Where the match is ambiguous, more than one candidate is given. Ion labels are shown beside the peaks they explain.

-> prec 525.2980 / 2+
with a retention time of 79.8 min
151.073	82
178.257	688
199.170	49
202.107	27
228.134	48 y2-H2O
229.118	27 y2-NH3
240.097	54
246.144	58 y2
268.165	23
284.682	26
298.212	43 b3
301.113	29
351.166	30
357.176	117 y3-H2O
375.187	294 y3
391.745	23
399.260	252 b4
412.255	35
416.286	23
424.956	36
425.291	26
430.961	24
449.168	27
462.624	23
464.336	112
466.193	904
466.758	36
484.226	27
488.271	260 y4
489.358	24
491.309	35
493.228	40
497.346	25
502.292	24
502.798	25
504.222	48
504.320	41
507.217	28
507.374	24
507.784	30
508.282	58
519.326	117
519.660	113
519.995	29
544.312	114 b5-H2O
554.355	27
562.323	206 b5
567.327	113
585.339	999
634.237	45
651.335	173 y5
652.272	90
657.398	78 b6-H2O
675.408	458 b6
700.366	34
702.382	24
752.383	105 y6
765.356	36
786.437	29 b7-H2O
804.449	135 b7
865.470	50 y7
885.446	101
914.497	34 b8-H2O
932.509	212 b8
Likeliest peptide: ALLTYLEQV
Estimated probability: 99%
Not ruled out: none
Molecular formula: C49H80N10O15
Calculated mass: 1048.5805 Da
Precursor mass error: +0.9 ppm
Share of listed intensity explained: 38%
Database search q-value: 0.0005
From protein: Probable carboxypeptidase X1 (CPXM1, Q96SM3)
Species: Homo sapiens
Precursor neutral mass: 1048.581 Da
Order taken from the database: A1-L2

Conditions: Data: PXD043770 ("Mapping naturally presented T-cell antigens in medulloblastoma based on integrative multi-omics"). Organism: Homo sapiens. Sample details: material: brain tumor tissue; clinical group: medulloblastoma; extract: HLA class I immunoprecipitation (W6/32). There was no protease digestion in this experiment. Instrument: Orbitrap Fusion Lumos (fragmentation by CID).